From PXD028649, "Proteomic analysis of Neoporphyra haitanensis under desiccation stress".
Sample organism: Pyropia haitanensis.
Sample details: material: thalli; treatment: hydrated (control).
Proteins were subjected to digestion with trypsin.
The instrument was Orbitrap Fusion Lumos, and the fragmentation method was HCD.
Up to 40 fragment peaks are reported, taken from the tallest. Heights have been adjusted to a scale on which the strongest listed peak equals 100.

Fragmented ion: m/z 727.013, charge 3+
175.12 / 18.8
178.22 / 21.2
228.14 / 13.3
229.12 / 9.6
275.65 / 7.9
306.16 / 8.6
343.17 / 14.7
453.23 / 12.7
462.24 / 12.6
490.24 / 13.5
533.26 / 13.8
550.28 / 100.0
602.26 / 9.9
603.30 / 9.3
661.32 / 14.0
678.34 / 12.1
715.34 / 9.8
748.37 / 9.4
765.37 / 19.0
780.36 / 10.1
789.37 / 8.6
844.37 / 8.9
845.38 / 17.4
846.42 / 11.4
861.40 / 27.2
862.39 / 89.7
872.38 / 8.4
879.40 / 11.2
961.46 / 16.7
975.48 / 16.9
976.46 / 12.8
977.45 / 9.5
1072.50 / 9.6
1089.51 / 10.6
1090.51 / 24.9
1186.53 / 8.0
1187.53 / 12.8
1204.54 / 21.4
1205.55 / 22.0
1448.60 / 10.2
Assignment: GGLDFLKDDENIN[Ammonia-loss]SQPFMR
Estimated probability: 75%
Measured neutral mass: 2178.017 Da
Labelled peaks: {"y1+": 175.12, "b3+": 228.14, "LD internal": 229.12, "y4++": 275.65, "y2+": 306.16, "b4+": 343.17, "y3+": 453.23, "a5+": 462.24, "b5+": 490.24, "y4-NH3+": 533.26, "y4+": 550.28, "y5-NH3+": 661.32, "y5+": 678.34, "y6+": 765.37, "y13-NH3++": 780.36, "y7-H2O+": 844.37, "y7-NH3+": 845.38, "y7+": 862.39, "b9+": 961.46, "y8+": 975.48, "y16++": 976.46, "b10-H2O+": 1072.50, "y9+": 1089.51, "b10+": 1090.51, "b11-H2O+": 1186.53, "b11-NH3+": 1187.53, "b11+": 1204.54, "b11+ M+1": 1205.55, "y12+": 1448.60}